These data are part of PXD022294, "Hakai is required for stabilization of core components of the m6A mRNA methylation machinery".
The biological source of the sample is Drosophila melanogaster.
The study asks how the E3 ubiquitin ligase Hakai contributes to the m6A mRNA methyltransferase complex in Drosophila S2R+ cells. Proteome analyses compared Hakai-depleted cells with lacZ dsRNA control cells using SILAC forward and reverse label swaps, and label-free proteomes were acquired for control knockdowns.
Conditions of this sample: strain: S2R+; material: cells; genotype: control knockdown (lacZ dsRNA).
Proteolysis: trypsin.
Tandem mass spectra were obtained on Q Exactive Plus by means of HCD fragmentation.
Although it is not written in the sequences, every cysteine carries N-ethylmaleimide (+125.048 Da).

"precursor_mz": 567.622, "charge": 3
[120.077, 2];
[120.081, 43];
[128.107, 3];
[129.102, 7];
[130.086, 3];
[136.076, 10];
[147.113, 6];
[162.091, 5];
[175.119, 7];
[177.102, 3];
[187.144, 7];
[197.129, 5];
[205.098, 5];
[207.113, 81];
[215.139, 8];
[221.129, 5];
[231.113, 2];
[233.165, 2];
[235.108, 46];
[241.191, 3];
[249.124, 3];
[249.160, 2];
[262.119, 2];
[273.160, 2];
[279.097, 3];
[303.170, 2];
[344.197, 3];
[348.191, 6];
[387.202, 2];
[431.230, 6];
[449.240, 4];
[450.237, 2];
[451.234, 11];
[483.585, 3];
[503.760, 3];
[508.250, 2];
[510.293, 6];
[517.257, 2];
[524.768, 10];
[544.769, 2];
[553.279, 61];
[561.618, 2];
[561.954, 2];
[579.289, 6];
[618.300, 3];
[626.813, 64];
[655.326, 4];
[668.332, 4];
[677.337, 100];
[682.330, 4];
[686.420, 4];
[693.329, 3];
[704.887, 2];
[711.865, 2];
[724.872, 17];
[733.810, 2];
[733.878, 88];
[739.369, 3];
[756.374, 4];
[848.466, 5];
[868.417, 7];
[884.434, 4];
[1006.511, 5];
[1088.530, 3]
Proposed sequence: SFLTFGFGAGGSGPSRR (prob. 99%)
Mods: none; Calculated mass: 1699.8431 Da; Intensity explained: 84%; Residues whose order the peaks leave open: S1-F2, G8-A9, G10-R16
Annotation: 120.081: imm F, 175.119: y1, 177.102: int FG-CO, 187.144: int LT-CO, 197.129: int LT-H2O, 205.098: int FG, 207.113: a2, 215.139: int LT, 221.129: int TF-CO, 231.113: int TF-H2O, 235.108: b2, 249.124: int TF, 262.119: int GFG, 348.191: b3, 387.202: y8²⁺, 431.230: b4-H2O, 449.240: b4, 451.234: y10²⁺, 524.768: y11²⁺, 544.769: y12-NH3²⁺, 553.279: y12²⁺, 561.618: precursor-H2O³⁺, 561.954: precursor-H2O³⁺ iso1, 618.300: y13-NH3²⁺, 626.813: y13²⁺, 668.332: y14-H2O²⁺, 677.337: y14²⁺, 724.872: y15-H2O²⁺, 733.878: y15²⁺, 756.374: y8-NH3, 884.434: y10-NH3, 1088.530: y12-NH3